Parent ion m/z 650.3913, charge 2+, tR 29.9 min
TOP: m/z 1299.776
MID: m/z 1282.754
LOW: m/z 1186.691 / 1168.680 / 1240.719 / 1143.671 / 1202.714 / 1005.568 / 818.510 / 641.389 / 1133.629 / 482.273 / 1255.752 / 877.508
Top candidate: RPIDTSRLTKI
Confidence: very likely
Modifications: none | Calculated mass: 1298.7670 Da | Precursor mass error: +0.8 ppm | Explained intensity: 81% | Bond coverage: 3 of 10 | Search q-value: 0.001 | Protein match: Eukaryotic translation initiation factor 4 gamma 1 (EIF4G1, Q04637) | Residues: 1062-1072 | Measured neutral mass: 1298.768 Da
Assignments: [(482.273, "b4+"), (641.389, "p-H2O++"), (818.510, "y7+"), (1143.671, "y10+"), (1168.680, "b10+"), (1299.776, "p+")]

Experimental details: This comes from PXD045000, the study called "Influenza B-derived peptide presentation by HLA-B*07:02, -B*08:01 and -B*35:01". Sample origin: Homo sapiens. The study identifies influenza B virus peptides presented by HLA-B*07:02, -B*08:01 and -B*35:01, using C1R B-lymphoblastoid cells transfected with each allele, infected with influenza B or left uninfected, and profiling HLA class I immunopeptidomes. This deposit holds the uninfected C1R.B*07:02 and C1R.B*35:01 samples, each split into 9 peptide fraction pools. Experimental condition: strain: C1R.B*07:02; material: B-lymphoblastoid cells; genotype: transfected with HLA-B*07:02; treatment: uninfected; extract: HLA class I peptides immunopurified with W6/32 antibody; fraction: pool 5. The peptides were not produced by a protease digestion step. Which instrument? Q Exactive.